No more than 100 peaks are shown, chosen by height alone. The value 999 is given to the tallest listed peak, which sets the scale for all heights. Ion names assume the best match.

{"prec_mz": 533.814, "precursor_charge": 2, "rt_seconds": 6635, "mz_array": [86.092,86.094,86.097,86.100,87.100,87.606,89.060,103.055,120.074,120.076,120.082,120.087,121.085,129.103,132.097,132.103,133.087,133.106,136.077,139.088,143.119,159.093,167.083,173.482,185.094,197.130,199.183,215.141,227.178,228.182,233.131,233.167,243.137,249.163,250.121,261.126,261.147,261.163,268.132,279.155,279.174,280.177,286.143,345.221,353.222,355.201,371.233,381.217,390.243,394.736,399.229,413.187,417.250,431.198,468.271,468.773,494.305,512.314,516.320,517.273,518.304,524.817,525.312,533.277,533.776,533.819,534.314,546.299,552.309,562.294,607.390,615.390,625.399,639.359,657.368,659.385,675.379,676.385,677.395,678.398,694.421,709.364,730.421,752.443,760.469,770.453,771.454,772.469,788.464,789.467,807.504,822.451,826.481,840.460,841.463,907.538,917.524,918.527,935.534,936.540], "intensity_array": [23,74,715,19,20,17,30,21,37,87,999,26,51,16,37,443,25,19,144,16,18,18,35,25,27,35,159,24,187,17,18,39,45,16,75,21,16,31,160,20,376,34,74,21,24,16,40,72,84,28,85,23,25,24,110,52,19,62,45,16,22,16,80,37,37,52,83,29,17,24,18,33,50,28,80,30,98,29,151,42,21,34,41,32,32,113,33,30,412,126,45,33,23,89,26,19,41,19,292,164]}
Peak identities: y1 132.103, y2 279.174, y6 677.395, y7 840.460, b2 227.178, b3 390.243, b6 675.379, b7 788.464, b8 935.534, y2-H2O 261.163, y6-H2O 659.385, y7-H2O 822.451, b6-H2O 657.368, b7-H2O 770.453, b8-H2O 917.524, a2 199.183, a7 760.469, a8 907.538, precursor-H2O++ 524.817, precursor++ 533.819, internal PS-H2O 167.083, internal PS 185.094, internal TL-H2O 197.130, internal TL 215.141, internal YP-CO 233.131, internal YP 261.126, internal PST-H2O 268.132, internal PST 286.143, internal PSTL 399.229, internal PSTLF 546.299, imm L/I 86.097, imm F 120.082, imm Y 136.077, imm L/I M+1 87.100, imm F M+1 121.085, y1 M+1 133.106, b2 M+1 228.182, y2 M+1 280.177, b6 M+1 676.385, y6 M+1 678.398, b7-H2O M+1 771.454, b7 M+1 789.467, y7 M+1 841.463, b8-H2O M+1 918.527, b8 M+1 936.540
Candidates, best first:
#1 ILYPSTLFL (prob. 98%)
Elemental formula: C54H83N9O13; Theoretical neutral mass: 1065.6110 Da; Share of listed intensity explained: 75%; Bonds covered: 5 of 8; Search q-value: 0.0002; Protein match: Serine/threonine-protein phosphatase 2B catalytic subunit beta isoform (PPP3CB, P16298); Observed mass: 1065.613 Da

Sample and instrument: The analysed material came from Homo sapiens. Sample conditions: run type: fraction series; strain: SK-N-MC expressing HLA-A*02:01; material: cells; health: Ewing sarcoma; treatment: interferon gamma; dose: 100 IU/mL; time: 24 h; extract: HLA class I peptides (bb7.2 immunoprecipitation); fraction: 3. The analysis was done without digesting the sample with a protease. Instrument: Orbitrap Fusion; fragmentation: HCD.